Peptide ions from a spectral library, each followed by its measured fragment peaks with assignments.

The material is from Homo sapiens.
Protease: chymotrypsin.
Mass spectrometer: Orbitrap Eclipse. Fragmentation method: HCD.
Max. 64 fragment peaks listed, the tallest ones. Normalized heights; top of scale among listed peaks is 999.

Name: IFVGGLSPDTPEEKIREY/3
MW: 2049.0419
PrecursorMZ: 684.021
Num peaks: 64
120.081 375 F immonium
129.102 68 int(VG-CO)
136.075 59 Y immonium
157.097 46 int(VG)
166.086 37
171.113 34 int(GL)
181.560 38
185.092 38 int(SP)
201.123 45 int(LS)
213.087 93 int(PD)
214.118 95 int(VGG)
219.149 135 int(FV-CO)
223.107 50
228.134 151 int(GGL)
233.165 999 a2
247.144 48 int(FV)
258.145 37 int(EK)
261.160 717 b2
283.141 48
297.156 75
299.208 103
300.119 58 int(SPD)
314.135 117 int(PDT)
315.167 134 int(GGLS)
327.204 41 int(VGGL)
355.070 37
359.029 56
375.204 36
386.241 44
396.225 49
399.224 41
401.167 71 int(SPDT)
414.235 56
429.088 60
467.225 133 y3
532.276 153 y8++
573.792 53 y9-H2O++
580.309 92 y4
582.800 280 y9++
628.295 50
640.312 42 y10++
679.834 122 y11-H2O++
688.840 845 y11++
708.404 112 y5
723.350 103 y12-H2O++
732.355 608 y12++
788.895 57 y13++
817.408 175 y14++
836.914 90 y15-H2O++
837.437 205
845.919 707 y15++
886.448 84 y16-H2O++
895.454 499 y16++
966.491 60 y7
968.986 82 y17++
1063.543 873 y8
1065.434 48
1070.512 39
1088.520 50
1164.587 350 y9
1279.616 148 y10
1358.662 42 y11-H2O
1376.668 918 y11
1463.699 230 y12
Estimated probability: 99%

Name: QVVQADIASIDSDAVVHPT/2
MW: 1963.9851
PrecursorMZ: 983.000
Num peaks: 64
136.076 75
181.558 100
182.128 131
183.112 253
200.103 111 int(QA)
200.139 705 a2
210.123 199 b2-H2O
211.107 128 b2-NH3
217.118 333 y2
228.134 999 b2
235.118 204 int(HP)
237.135 135 int(VH)
282.182 81
297.119 91
298.103 65
299.172 126 int(VQA)
309.193 206 b3-H2O
310.178 222 b3-NH3
315.130 278 int(QAD)
327.203 370 b3
336.167 227 y3-H2O
336.205 66 int(VVH)
354.178 507 y3
383.193 71
389.131 95 int(DSDA)
414.199 200 int(VQAD)
428.216 98 int(QADI)
437.253 148 b4-H2O
438.238 204 b4-NH3
453.247 132 y4
488.202 111
509.276 179 b5-NH3
526.302 71 b5
552.313 66 y5
571.237 96
587.272 104
589.246 94
609.305 93
623.329 198
624.309 188 b6-NH3
641.328 113 b6
660.290 87
670.308 68
688.312 78
724.333 129
769.363 87
825.415 115 y8
858.410 78
888.402 86
924.446 142
940.442 170 y9
995.484 156
1053.522 92 y10
1140.561 246 y11
1211.595 347 y12
1223.593 80
1224.592 87
1294.626 98
1324.671 159 y13
1439.708 159 y14
1510.739 154 y15
1621.790 105 y16-NH3
1639.818 72
1738.870 68
Estimated probability: 99%